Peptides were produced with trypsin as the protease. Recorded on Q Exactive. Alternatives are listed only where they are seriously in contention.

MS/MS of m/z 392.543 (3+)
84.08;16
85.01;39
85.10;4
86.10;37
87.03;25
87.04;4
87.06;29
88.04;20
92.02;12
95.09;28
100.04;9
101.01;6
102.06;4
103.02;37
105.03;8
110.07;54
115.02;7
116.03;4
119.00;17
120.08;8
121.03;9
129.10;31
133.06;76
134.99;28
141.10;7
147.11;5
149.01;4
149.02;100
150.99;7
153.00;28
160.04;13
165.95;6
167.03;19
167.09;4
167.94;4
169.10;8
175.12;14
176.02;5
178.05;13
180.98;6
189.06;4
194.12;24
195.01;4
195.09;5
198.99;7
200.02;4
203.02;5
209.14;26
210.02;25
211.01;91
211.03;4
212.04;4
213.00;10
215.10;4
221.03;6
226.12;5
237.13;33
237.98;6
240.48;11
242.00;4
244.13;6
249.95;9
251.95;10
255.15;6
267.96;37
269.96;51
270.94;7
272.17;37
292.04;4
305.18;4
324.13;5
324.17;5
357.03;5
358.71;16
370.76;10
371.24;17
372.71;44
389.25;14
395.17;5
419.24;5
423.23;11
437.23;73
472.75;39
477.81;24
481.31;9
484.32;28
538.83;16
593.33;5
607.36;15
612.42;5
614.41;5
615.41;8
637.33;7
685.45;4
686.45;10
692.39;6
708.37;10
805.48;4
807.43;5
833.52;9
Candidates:
1. HVSLLGHEAVN: tentative
2. HVSLIGHEAVN: tentative
Measured neutral mass: 1174.607 Da
Annotation (top candidate):
  86.10 Imm-L/I
  87.06 Imm-N
  102.06 Imm-E
  110.07 Imm-H
  116.03 y1-17
  133.06 y1
  209.14 a2
  215.10 y2-17
  237.13 b2
  324.13 internal GHE
  324.17 b3
  372.71 b7(2+)
  395.17 internal GHEA
  419.24 b4-18
  437.23 b8(2+)
  472.75 b9(2+)
  607.36 b6